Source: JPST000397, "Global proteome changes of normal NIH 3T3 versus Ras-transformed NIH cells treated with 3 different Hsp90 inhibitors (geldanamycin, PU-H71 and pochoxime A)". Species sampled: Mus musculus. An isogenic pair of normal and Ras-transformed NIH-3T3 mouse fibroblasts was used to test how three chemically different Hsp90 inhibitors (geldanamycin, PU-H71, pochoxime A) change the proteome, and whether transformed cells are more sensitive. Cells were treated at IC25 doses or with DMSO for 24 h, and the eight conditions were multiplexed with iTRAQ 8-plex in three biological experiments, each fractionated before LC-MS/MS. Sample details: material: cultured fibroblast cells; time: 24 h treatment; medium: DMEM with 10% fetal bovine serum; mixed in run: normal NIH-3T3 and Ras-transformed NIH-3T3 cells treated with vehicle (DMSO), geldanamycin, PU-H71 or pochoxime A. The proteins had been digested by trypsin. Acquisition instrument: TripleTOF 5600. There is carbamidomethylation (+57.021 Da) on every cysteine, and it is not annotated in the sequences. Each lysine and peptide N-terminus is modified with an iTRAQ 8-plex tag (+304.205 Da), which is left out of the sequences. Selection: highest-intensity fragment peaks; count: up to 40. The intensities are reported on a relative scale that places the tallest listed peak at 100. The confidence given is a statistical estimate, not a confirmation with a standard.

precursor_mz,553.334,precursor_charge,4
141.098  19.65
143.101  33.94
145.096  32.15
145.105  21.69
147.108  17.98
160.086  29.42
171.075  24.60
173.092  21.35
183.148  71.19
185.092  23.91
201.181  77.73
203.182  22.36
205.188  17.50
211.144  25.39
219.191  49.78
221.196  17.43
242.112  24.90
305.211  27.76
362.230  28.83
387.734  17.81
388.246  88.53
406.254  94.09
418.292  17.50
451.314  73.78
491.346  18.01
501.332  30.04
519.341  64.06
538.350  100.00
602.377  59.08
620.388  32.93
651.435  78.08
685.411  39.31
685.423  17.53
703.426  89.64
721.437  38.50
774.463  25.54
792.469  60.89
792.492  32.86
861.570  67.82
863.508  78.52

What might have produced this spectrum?
TLTTAAVSTAQPILSK (confidence 99%)

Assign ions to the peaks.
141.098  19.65 ?
143.101  33.94 ?
145.096  32.15 int TA-CO
145.105  21.69 ?
147.108  17.98 ?
160.086  29.42 ?
171.075  24.60 ?
173.092  21.35 int TA
183.148  71.19 int PI-CO
185.092  23.91 ?
201.181  77.73 ?
203.182  22.36 ?
205.188  17.50 ?
211.144  25.39 int PI
219.191  49.78 ?
221.196  17.43 ?
242.112  24.90 ?
305.211  27.76 cleaved tag
362.230  28.83 ?
387.734  17.81 ?
388.246  88.53 ?
406.254  94.09 b1
418.292  17.50 ?
451.314  73.78 y1
491.346  18.01 a2
501.332  30.04 b2-H2O
519.341  64.06 b2
538.350  100.00 y2
602.377  59.08 b3-H2O
620.388  32.93 b3
651.435  78.08 y3
685.411  39.31 ?
685.423  17.53 ?
703.426  89.64 b4-H2O
721.437  38.50 b4
774.463  25.54 b5-H2O
792.469  60.89 b5
792.492  32.86 ?
861.570  67.82 y5
863.508  78.52 b6

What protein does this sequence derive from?
Perilipin-3 (Plin3, Q9DBG5), residues 69 to 84.

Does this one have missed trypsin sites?
None present.

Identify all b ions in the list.
b1, b2, b3, b4, b5 and b6.